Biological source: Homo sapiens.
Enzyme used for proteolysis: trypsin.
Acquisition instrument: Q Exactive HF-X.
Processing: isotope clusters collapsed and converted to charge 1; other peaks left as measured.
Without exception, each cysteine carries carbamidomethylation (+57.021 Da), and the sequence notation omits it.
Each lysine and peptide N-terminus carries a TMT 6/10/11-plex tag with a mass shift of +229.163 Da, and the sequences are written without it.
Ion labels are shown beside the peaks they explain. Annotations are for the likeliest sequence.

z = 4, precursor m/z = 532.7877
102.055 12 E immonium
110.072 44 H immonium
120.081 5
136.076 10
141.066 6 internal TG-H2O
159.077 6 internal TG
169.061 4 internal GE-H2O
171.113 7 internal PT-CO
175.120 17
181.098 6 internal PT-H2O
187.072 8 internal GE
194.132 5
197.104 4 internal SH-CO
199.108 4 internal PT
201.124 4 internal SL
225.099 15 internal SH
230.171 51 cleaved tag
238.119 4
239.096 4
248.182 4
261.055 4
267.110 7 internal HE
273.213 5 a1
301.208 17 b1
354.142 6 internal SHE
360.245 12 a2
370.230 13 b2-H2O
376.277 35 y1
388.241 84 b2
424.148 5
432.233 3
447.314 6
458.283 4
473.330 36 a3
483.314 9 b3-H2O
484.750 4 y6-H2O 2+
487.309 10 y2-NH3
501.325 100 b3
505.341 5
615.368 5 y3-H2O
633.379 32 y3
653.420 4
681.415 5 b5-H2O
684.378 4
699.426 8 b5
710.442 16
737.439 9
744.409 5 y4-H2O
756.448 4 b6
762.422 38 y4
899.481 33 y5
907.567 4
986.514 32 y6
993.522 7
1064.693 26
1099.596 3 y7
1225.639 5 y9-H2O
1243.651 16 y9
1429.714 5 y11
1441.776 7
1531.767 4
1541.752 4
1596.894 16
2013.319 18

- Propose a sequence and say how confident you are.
  ASLPTGEGSISHEEQK
Estimated probability: 99%
Other candidates: none

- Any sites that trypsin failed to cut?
  Count: 0.

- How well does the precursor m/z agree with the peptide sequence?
  theoretical_mz=532.7876; error=+0.2 ppm.

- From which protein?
  MICOS complex subunit MIC25 (CHCHD6, Q9BRQ6), residues 118 to 133.

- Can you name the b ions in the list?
  b1, b2, b3, b5 and b6.